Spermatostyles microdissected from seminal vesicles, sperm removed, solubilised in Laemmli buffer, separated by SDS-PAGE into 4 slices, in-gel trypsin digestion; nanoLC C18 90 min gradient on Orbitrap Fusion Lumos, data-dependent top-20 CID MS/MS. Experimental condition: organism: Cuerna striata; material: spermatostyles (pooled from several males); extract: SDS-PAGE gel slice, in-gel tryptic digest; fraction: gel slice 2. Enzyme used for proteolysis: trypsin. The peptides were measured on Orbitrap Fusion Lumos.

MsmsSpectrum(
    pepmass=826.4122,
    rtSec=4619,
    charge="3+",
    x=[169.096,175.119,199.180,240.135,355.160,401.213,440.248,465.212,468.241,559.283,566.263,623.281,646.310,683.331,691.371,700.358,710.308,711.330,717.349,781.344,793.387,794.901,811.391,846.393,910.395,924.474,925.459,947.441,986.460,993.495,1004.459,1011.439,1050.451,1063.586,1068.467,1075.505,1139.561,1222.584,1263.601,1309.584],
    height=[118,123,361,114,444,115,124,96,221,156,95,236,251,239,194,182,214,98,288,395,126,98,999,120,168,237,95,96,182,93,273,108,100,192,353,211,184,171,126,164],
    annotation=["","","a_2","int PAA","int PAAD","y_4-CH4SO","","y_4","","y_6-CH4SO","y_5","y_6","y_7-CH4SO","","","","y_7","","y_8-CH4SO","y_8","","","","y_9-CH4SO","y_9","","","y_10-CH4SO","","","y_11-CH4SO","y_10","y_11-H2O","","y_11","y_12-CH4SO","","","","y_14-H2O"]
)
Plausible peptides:
1) IIPAADLSQQISTAGTEASGTGNM(ox)K (confidence 0.90)
Mods: oxidation on M24 | Elemental formula: C102H173N29O40S | Precursor error: +1.3 ppm | Backbone bonds with an ion: 8 of 24 | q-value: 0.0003 | Protein match: Alpha-1,4 glucan phosphorylase (g.41784, A0A1B6GWD3) | Order taken from the database: I1-A14, G22-K25